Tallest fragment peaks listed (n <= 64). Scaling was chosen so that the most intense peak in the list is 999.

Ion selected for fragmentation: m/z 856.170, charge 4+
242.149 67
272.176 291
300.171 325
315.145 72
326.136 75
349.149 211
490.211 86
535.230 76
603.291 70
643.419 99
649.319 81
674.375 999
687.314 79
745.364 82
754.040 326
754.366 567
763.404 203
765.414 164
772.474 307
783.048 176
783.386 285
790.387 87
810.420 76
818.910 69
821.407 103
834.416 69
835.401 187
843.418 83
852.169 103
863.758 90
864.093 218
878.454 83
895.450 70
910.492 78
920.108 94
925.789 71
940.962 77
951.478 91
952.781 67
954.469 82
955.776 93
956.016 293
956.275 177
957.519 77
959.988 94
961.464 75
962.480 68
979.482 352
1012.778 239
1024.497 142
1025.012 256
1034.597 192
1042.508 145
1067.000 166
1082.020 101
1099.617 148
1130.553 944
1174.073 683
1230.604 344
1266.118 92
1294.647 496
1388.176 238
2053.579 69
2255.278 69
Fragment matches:
643.419 y5
772.474 y6 +E
1034.597 y8 +YV
878.454 y14²⁺
959.988 y15²⁺ +Y
1024.497 y16²⁺ +E
1082.020 y17²⁺ +D
1130.553 y18²⁺ +P
754.040 y18³⁺
1174.073 y19²⁺ +S
783.048 y19³⁺
1230.604 y20²⁺ +L
1266.118 y21²⁺ +A
1294.647 y22²⁺ +G
300.171 b2 +LW
951.478 y15-NH3²⁺
272.176 a2
242.149 int(GAL)
315.145 int(WGA)
349.149 int(SNF)
535.230 int(WSNF)
783.386 y19³⁺ M+1
Call: LWSNFWGALSPDEYYARSEDYVELVQRK
Estimated probability: 90%
PTMs: none; Elemental formula: C158H225N39O47; Theoretical neutral mass: 3420.6415 Da; Intensity explained: 46%; Source protein: Multifunctional procollagen lysine hydroxylase and glycosyltransferase LH3 (PLOD3, O60568); Location: 424-451; Protein's organism: Homo sapiens; Precursor neutral mass: 3420.651 Da

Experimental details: The sample derives from Homo sapiens. Experimental condition: strain: U2OS; treatment: hydroxyurea; time: 24 h; extract: His10-SUMO-2 conjugate purification (denaturing). Proteins were digested with trypsin. Tandem mass spectra were obtained by HCD.